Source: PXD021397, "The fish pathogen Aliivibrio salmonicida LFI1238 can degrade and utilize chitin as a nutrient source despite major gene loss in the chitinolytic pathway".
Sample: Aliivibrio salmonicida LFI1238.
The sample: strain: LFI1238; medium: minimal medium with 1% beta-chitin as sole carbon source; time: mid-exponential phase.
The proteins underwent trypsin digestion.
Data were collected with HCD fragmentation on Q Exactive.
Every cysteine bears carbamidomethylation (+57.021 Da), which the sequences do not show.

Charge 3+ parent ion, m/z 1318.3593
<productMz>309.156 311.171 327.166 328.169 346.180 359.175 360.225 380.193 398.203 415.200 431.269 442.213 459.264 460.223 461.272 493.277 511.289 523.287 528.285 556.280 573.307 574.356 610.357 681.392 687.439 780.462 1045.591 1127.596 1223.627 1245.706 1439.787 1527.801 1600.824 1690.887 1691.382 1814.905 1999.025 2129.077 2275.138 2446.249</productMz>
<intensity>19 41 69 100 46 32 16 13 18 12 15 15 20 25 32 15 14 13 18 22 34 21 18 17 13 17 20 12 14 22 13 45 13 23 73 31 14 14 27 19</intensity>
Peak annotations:
360.225: y3 +NVK
461.272: y4 +T
574.356: y5 +L
687.439: y6 +L
1045.591: y9 +TEQ
1245.706: y11 +SI
1439.787: y13 +GH
1814.905: y16 +NTC
1999.025: y18 +AI
2275.138: y20 +FE
1527.801: y28²⁺
1690.887: y31²⁺ +PQT
346.180: b3 +ITM
459.264: b4 +L
573.307: b5 +N
328.169: b3-H2O
556.280: b5-NH3
431.269: a4
309.156: PQT-H2O internal
311.171: PVN internal
327.166: PQT internal
359.175: MLN internal
398.203: PVNS internal
460.223: TMLN internal
511.289: PVNSI internal
523.287: PQTPV internal
610.357: PVNSIV internal
1691.382: y31²⁺ iso1
Best hit: ITMLNPQTPVNSIVAVFEAINTCGHSITEQLLTNVK 90%
Modifications: only the fixed ones
Precursor mass error: +3.1 ppm
Share of listed intensity explained: 82%
Bond coverage: 14 of 35
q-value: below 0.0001
Source protein: L-2,4-diaminobutyrate decarboxylase (VSAL_I0134, B6EP92)
Species: Aliivibrio salmonicida
Neutral mass: 3952.056 Da